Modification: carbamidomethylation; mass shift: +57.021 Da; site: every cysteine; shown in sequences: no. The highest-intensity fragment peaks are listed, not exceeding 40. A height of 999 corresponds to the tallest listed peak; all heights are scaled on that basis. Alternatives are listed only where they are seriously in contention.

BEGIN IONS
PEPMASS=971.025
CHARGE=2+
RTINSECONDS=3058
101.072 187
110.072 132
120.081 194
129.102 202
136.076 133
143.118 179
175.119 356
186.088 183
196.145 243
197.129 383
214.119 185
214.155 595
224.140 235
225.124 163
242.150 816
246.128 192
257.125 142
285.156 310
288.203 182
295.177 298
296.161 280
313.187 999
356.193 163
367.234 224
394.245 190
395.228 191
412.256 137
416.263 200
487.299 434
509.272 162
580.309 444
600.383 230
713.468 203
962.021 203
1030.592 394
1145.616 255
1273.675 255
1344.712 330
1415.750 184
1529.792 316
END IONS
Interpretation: QLAVNAAQDSTELLAQLR - 0.99
Mods: none
Molecular formula: C82H141N25O29
Bond coverage: 14 of 17
Explained peaks:
m/z 175.119: y1
m/z 288.203: y2
m/z 416.263: y3
m/z 487.299: y4
m/z 600.383: y5
m/z 713.468: y6
m/z 1030.592: y9
m/z 1145.616: y10
m/z 1273.675: y11
m/z 1344.712: y12
m/z 1415.750: y13
m/z 1529.792: y14
m/z 242.150: b2
m/z 313.187: b3
m/z 412.256: b4
m/z 224.140: b2-H2O
m/z 225.124: b2-NH3
m/z 295.177: b3-H2O
m/z 296.161: b3-NH3
m/z 394.245: b4-H2O
m/z 395.228: b4-NH3
m/z 509.272: b5-NH3
m/z 580.309: b6-NH3
m/z 101.072: a1
m/z 214.155: a2
m/z 962.021: parent-H2O²⁺
m/z 186.088: int(NA)
m/z 214.119: int(VN)
m/z 257.125: int(NAA)
m/z 285.156: int(AVN)
m/z 356.193: int(AVNA)

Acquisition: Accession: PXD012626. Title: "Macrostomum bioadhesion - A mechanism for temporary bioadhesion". Sample source (organism): Macrostomum lignano. Experimental condition: strain: DV1. Digestion protease: trypsin. The peptide ions were fragmented by HCD; the mass spectrometer was Q Exactive.